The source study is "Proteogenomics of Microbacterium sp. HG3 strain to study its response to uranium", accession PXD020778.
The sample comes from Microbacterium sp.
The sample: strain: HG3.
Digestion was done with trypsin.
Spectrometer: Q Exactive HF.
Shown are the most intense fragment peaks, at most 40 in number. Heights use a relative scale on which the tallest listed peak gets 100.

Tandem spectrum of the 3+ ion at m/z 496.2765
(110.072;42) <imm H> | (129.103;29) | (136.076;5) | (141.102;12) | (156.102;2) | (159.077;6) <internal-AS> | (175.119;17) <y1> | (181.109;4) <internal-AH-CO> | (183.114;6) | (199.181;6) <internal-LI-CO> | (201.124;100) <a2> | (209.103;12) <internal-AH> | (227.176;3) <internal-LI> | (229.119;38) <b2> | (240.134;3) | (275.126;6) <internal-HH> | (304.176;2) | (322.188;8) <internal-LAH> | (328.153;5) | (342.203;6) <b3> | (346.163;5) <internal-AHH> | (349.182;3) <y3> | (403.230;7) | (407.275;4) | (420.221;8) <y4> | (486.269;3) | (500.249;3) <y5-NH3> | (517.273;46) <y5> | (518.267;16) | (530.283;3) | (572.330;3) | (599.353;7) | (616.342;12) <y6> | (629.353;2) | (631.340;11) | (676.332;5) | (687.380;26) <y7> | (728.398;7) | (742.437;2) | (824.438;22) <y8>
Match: DLILAHHAVPASSR (99%)
Monoisotopic mass: 1485.8052 Da
Precursor mass error: +1.7 ppm
Precursor neutral mass: 1485.808 Da
Residues the ladder does not order: D1-L2, L4-H6
Another precursor seems to contribute: LRDTIEKLDVER/3 at m/z 496.28, with 403.230 y3; 486.269 b4; 599.353 b5; 631.340 y5; 728.398 b6